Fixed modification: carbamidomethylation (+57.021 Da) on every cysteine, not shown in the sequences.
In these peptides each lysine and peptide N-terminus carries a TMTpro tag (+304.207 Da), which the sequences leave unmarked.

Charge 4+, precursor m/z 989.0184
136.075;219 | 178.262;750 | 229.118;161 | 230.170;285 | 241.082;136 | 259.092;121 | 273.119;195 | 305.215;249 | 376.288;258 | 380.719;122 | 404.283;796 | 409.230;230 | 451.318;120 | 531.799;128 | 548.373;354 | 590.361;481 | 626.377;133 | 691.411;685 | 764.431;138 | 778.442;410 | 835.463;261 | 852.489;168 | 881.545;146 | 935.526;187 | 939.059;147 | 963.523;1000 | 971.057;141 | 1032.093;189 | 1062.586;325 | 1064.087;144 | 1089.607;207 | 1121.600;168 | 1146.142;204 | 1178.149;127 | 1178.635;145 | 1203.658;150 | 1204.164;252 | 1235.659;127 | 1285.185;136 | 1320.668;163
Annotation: 451.32 = y1; 548.37 = y2; 971.06 = y11(2+); 1064.09 = y13(2+); 1121.60 = y14(2+); 1178.15 = y15(2+); 1235.66 = y16(2+); 404.28 = b1; 590.36 = b2; 691.41 = b3; 778.44 = b4; 835.46 = b5; 963.52 = b6; 1062.59 = b7; 1320.67 = b9; 939.06 = y11-CH4SO(2+); 1032.09 = y13-CH4SO(2+); 1089.61 = y14-CH4SO(2+); 1146.14 = y15-CH4SO(2+); 1203.66 = y16-CH4SO(2+); 376.29 = a1; 935.53 = a6; 229.12 = int(VE); 241.08 = int(EE-H2O); 259.09 = int(EE); 273.12 = int(SGQ); 136.08 = imm. Y; 305.22 = whole tag; 1204.16 = y16-CH4SO(2+)+i
Peptide call: VWTSGQVEEYDLDADDINSRVEM(ox)KPK (confidence 99%)
Modified residues: oxidation on M23
Molecular formula: C154[13C]21H277N37[15N]6O57S
Calculated monoisotopic mass: 3952.0346 Da
Precursor error: +2.5 ppm
Explained intensity: 77%
Cleavages seen: 15 of 25
Species: Mus musculus
Precursor neutral mass: 3952.044 Da
Order not shown by the fragments: A14-D15, D16-K24

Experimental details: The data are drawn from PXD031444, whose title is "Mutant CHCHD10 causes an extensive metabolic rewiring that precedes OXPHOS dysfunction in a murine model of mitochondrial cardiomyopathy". Organism of origin: Mus musculus. The sample: material: heart. Digested with trypsin. Recorded with HCD fragmentation (instrument: Orbitrap Fusion Lumos).